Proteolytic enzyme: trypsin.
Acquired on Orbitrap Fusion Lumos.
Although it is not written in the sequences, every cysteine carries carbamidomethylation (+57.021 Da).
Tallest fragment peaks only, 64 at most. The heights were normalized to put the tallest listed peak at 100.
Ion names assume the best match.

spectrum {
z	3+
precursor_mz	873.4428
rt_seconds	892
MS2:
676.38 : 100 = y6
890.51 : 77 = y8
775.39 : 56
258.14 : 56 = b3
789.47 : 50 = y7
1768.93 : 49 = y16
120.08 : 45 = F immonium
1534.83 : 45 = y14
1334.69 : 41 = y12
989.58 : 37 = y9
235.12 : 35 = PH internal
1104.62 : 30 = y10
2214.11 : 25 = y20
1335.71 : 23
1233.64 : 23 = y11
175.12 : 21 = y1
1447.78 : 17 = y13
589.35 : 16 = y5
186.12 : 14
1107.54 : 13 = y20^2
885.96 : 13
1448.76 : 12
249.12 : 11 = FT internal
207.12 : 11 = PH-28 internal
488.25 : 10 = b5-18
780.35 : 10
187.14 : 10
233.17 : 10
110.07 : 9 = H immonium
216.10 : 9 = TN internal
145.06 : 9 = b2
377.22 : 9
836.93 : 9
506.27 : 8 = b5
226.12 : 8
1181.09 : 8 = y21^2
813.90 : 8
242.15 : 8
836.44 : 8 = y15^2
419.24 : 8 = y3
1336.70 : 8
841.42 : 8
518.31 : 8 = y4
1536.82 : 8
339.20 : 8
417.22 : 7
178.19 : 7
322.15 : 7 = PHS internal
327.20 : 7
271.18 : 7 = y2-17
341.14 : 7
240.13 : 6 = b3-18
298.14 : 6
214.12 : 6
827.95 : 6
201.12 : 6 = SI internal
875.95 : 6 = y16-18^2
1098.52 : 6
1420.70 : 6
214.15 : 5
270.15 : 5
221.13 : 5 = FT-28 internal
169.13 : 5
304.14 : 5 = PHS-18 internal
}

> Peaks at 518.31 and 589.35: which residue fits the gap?
The separation is 71.04, consistent with alanine (A) at residue mass 71.04.

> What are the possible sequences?
SGLFTNTEPHSITEDVTISAVMLR
Confidence: 99%
Could also be: n/a

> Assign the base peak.
m/z: 676.38 | Ion: y6 | Description: the last 6 residues (SAVMLR), charge 1+

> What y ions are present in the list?
y1, y3, y4, y5, y6, y7, y8, y9, y10, y11, y12, y13, y14, y15, y16, y20 and y21.

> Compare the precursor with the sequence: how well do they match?
The calculated m/z comes out at 873.4425, for an error of +0.3 ppm.